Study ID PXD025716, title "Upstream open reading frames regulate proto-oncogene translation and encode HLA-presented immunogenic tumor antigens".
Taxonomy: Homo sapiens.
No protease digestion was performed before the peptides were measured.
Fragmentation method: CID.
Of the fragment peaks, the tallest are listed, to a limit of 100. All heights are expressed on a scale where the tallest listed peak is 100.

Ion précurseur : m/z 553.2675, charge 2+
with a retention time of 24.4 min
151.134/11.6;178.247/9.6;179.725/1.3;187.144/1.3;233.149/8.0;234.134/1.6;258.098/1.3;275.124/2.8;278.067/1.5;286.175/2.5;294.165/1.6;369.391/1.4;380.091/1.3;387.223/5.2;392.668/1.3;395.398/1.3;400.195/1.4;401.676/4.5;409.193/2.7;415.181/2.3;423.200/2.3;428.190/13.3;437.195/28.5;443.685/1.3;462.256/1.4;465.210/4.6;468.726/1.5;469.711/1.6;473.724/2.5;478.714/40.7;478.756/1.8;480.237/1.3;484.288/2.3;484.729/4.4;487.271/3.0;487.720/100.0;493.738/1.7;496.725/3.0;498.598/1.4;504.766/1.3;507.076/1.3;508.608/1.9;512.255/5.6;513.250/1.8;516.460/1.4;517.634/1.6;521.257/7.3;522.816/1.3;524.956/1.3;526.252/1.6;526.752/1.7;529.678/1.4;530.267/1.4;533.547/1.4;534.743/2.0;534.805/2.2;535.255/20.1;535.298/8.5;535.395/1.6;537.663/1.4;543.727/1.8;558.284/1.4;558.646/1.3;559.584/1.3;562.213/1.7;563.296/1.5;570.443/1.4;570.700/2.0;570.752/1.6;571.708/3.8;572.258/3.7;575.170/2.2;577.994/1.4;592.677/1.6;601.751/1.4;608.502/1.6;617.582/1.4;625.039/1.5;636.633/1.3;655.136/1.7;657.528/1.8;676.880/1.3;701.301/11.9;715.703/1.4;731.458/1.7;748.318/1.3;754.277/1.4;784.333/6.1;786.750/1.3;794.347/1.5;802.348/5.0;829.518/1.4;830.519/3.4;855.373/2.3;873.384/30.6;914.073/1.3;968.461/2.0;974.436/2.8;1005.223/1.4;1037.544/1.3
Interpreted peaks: y2 +TL at 233.15; y8 at 968.46; b2 +HR at 294.17; b3 +D at 409.19; b4 +Y at 572.26; b5 +E at 701.30; b6 +T at 802.35; b6++ at 401.68; b7 +A at 873.38; b7++ at 437.20; b8 +T at 974.44; b8++ at 487.72; y3-H2O at 286.18; y4-H2O at 387.22; y7-H2O at 794.35; b6-H2O at 784.33; b6-H2O++ at 392.67; b7-H2O at 855.37; b7-H2O++ at 428.19; b8-H2O++ at 478.71
Potential peptides:
- HRDYETATL	firm, 99%
Modifications: none; Formula: C47H72N14O17; Monoisotopic mass: 1104.5200 Da; Share of listed intensity explained: 59%; Source protein: Alpha-actinin-4 (ACTN4, O43707); Species: Homo sapiens; Order not shown by the fragments: none